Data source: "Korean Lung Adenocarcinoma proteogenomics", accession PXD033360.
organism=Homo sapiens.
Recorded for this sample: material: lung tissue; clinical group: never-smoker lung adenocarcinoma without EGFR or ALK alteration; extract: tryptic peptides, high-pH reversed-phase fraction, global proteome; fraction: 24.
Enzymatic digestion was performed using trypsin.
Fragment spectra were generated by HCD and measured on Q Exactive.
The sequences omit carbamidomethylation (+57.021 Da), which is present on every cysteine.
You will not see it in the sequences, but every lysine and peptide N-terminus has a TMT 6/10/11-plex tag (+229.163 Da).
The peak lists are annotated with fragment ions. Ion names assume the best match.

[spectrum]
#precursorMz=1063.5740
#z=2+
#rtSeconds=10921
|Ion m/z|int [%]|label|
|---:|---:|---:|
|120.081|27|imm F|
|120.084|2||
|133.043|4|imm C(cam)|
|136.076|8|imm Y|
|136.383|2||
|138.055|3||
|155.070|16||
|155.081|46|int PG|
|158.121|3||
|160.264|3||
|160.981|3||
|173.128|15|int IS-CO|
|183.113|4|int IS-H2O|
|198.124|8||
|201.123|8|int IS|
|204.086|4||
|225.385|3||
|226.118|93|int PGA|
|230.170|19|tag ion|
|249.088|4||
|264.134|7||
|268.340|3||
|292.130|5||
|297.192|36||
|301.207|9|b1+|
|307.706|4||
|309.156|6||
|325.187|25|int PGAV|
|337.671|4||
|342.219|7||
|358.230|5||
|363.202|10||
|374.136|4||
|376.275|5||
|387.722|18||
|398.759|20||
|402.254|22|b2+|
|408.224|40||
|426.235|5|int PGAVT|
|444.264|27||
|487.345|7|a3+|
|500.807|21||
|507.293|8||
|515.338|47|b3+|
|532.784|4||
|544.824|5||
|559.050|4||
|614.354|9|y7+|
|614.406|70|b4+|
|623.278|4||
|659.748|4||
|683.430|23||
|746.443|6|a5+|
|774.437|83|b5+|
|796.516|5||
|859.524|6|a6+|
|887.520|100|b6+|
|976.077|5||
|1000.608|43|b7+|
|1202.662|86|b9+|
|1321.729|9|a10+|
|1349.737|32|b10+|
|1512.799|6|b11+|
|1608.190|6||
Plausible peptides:
1. ATLVCLISDFYPGAVTVA, 99%
Molecular formula: C95[13C]4H157N20[15N]O28S; Precursor mass error: +0.1 ppm; Backbone bonds with an ion: 10 of 17; Order not shown by the fragments: S8-D9, P12-A18